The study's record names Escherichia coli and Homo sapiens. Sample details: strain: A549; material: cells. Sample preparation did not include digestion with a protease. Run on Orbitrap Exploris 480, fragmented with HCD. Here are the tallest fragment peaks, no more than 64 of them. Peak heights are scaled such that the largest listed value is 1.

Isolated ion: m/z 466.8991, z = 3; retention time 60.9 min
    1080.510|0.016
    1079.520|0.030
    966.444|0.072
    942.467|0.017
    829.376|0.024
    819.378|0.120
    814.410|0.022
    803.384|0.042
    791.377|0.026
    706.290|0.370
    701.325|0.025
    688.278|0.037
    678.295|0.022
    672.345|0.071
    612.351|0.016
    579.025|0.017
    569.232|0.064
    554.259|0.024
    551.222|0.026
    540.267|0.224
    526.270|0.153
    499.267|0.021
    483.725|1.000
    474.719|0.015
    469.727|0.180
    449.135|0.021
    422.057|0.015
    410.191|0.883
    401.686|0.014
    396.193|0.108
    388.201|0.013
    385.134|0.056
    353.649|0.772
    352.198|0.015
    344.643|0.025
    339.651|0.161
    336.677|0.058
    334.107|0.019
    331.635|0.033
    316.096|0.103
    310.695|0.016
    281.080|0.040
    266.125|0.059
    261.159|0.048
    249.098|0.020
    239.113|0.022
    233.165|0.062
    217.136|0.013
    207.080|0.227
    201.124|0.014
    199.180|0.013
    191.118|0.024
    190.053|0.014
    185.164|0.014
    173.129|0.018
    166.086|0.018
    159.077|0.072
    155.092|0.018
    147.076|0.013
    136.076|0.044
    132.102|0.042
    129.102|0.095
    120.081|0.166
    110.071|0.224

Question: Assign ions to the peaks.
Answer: 207.08 is y(2) | 266.13 is b(2) | 569.23 is b(5) | 706.29 is b(6) | 353.65 is b(6)(2+) | 819.38 is b(7) | 410.19 is b(7)(2+) | 966.44 is b(8) | 483.73 is b(8)(2+) | 1079.52 is b(9) | 540.27 is b(9)(2+) | 249.10 is b(2)-NH3 | 551.22 is b(5)-H2O | 688.28 is b(6)-H2O | 344.64 is b(6)-H2O(2+) | 474.72 is b(8)-H2O(2+) | 678.30 is a(6) | 791.38 is a(7) | 233.17 is internal IF-CO | 239.11 is internal TH | 261.16 is internal IF | 352.20 is internal THI | 499.27 is internal THIF | 110.07 is immonium H | 120.08 is immonium F

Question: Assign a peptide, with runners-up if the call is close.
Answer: HQSDTHIFIIMG 99%

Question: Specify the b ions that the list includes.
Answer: b2, b5, b6, b7, b8 and b9.

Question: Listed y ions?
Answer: y2.

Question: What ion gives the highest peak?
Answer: Identity of m/z 483.725: b(8)(2+) - the first 8 residues (HQSDTHIF), charge 2+.

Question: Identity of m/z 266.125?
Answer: m/z 266.125 is b(2): the first 2 residues (HQ), charge 1+.